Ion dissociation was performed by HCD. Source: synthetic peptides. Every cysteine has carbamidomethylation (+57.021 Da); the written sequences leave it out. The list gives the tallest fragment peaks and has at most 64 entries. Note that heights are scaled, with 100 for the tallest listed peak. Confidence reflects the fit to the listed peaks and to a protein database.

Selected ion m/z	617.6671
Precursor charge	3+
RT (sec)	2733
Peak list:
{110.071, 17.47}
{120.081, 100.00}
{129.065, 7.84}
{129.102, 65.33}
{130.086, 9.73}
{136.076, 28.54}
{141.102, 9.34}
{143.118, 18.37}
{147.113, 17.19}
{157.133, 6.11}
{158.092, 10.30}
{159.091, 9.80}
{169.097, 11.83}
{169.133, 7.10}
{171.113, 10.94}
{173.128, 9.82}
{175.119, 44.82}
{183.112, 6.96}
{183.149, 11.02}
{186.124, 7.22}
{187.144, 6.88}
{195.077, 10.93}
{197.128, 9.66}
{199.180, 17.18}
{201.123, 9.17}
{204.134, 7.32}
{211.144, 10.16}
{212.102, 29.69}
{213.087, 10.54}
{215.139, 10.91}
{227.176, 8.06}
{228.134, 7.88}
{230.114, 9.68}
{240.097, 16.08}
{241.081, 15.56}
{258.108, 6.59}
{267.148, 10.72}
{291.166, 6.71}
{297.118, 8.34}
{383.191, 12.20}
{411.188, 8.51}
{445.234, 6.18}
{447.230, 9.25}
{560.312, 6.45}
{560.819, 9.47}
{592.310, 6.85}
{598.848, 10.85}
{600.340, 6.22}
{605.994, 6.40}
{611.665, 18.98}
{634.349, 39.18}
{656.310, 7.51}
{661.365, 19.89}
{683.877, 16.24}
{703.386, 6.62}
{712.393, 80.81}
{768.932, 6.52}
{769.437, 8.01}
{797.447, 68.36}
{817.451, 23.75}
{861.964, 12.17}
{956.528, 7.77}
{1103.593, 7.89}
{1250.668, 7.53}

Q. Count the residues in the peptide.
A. Residue count: 17.

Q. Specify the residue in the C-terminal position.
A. R (arginine).

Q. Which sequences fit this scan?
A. QEGLGVFFRGVTINSAR
P(correct): 99%

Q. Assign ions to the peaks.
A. {"Imm-F": 120.081, "int. GL-CO": 143.118, "y1-NH3": 158.092, "int. GL": 171.113, "int. VT-CO": 173.128, "y1": 175.119, "int. VT-H2O": 183.112, "int. TI-CO": 187.144, "int. TI-H2O": 197.128, "int. VT": 201.123, "int. TI": 215.139, "int. IN": 228.134, "a2": 230.114, "b2-H2O": 240.097, "b2-NH3": 241.081, "b2": 258.108, "b3-H2O": 297.118, "b4-NH3": 411.188, "y4": 447.230, "y5": 560.312, "y10(2+)": 560.819, "p-H2O(3+)": 611.665, "y11(2+)": 634.349, "y6": 661.365, "y12(2+)": 683.877, "y13-H2O(2+)": 703.386, "y13(2+)": 712.393, "y14(2+)": 768.932, "y14(2+) isotope": 769.437, "y15(2+)": 797.447, "y8": 817.451, "y16(2+)": 861.964, "y9-NH3": 956.528, "y10-NH3": 1103.593, "y11-NH3": 1250.668}